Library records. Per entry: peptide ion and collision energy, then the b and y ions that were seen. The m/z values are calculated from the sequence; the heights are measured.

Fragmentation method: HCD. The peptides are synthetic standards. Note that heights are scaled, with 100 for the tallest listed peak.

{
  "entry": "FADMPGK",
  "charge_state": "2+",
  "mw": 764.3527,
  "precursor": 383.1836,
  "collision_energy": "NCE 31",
  "ms2": {"147.113": [12, "y1"],"204.134": [11, "y2"],"216.617": [1, "y4++"],"219.113": [22, "b2"],"301.187": [100, "y3"],"309.649": [1, "y6++"],"334.140": [14, "b3"],"432.228": [28, "y4"],"465.180": [1, "b4"],"547.254": [46, "y5"],"618.292": [50, "y6"]}
}

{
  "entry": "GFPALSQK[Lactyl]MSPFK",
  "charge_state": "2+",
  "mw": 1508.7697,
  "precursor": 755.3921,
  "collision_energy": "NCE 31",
  "ms2": {"147.113": [64, "y1"],"205.097": [20, "b2"],"294.181": [12, "y2"],"302.150": [55, "b3"],"373.187": [39, "b4"],"391.234": [64, "y3"],"405.215": [3, "y6++"],"478.266": [64, "y4"],"486.271": [15, "b5"],"512.760": [21, "y8++"],"569.302": [10, "y9++"],"604.821": [7, "y10++"],"609.307": [29, "y5"],"653.347": [99, "y11++"],"726.881": [3, "y12++"],"809.423": [52, "y6"],"901.478": [5, "b8"],"937.481": [38, "y7"],"1024.513": [100, "y8"],"1137.597": [89, "y9"],"1208.634": [43, "y10"],"1216.603": [18, "b11"],"1305.687": [27, "y11"],"1363.672": [7, "b12"]}
}

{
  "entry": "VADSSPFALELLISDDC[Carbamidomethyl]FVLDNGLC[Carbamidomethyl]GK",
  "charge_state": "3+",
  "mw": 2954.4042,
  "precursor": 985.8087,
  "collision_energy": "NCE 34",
  "ms2": {"147.113": [36, "y1"],"171.113": [44, "b2"],"204.134": [25, "y2"],"286.140": [13, "b3"],"364.165": [95, "y3"],"373.172": [23, "b4"],"534.270": [25, "y5"],"648.313": [48, "y6"],"763.340": [68, "y7"],"775.362": [19, "b8"],"876.424": [100, "y8"],"975.493": [63, "y9"],"1017.489": [25, "b10"],"1130.573": [51, "b11"],"1397.619": [52, "y12"],"1599.678": [34, "y14"]}
}

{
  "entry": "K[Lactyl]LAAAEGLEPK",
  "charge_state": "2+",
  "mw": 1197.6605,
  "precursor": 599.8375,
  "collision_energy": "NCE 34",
  "ms2": {"147.113": [7, "y1"],"244.166": [49, "y2"],"314.207": [24, "b2"],"373.208": [8, "y3"],"385.245": [37, "b3"],"456.282": [3, "b4"],"486.292": [3, "y4"],"527.319": [3, "b5"],"543.314": [15, "y5"],"672.356": [11, "y6"],"713.383": [1, "b7"],"743.393": [22, "y7"],"814.430": [29, "y8"],"885.468": [100, "y9"],"998.552": [18, "y10"]}
}

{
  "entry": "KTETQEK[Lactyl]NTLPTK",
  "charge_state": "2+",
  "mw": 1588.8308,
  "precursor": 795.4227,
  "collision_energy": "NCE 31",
  "ms2": {"147.113": [21, "y1"],"230.150": [9, "b2"],"248.160": [12, "y2"],"345.213": [100, "y3"],"359.193": [6, "b3"],"458.297": [8, "y4"],"459.232": [1, "b7++"],"516.254": [1, "b8++"],"559.345": [3, "y5"],"565.806": [1, "y9++"],"566.778": [8, "b9++"],"588.299": [3, "b5"],"623.320": [1, "b10++"],"671.846": [1, "b11++"],"673.388": [8, "y6"],"717.341": [5, "b6"],"722.370": [1, "b12++"],"731.375": [4, "y12++"],"873.504": [6, "y7"],"917.457": [4, "b7"],"1002.547": [6, "y8"],"1031.500": [3, "b8"],"1130.605": [4, "y9"],"1132.548": [8, "b9"],"1231.653": [5, "y10"],"1245.632": [21, "b10"],"1342.685": [1, "b11"],"1360.695": [6, "y11"],"1443.733": [3, "b12"],"1461.743": [6, "y12"]}
}

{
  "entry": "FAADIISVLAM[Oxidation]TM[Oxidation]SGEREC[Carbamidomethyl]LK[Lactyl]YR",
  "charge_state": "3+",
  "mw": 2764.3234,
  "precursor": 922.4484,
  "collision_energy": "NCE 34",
  "ms2": {"175.119": [74, "y1"],"219.113": [57, "b2"],"290.150": [20, "b3"],"405.177": [100, "b4"],"518.261": [56, "b5"],"631.345": [15, "b6"]}
}

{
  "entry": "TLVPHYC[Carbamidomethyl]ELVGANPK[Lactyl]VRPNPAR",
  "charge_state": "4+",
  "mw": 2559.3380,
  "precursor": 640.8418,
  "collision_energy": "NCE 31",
  "ms2": {"175.119": [44, "y1"],"215.139": [100, "b2"],"314.207": [5, "b3"],"343.209": [4, "y3"],"355.706": [1, "y6++"],"369.552": [6, "y9+++"],"405.241": [4, "y7++"],"411.260": [2, "b4"],"450.253": [10, "y12+++"],"553.825": [24, "y9++"],"554.305": [2, "y5"],"557.273": [1, "b9++"],"606.808": [7, "b10++"],"610.847": [25, "y10++"],"617.328": [21, "y16+++"],"646.365": [8, "y11++"],"674.876": [93, "y12++"],"710.406": [1, "y6"],"711.382": [10, "b6"],"724.410": [53, "y13++"],"740.053": [8, "b19+++"],"780.952": [6, "y14++"],"796.083": [3, "b21+++"],"845.473": [9, "y15++"]}
}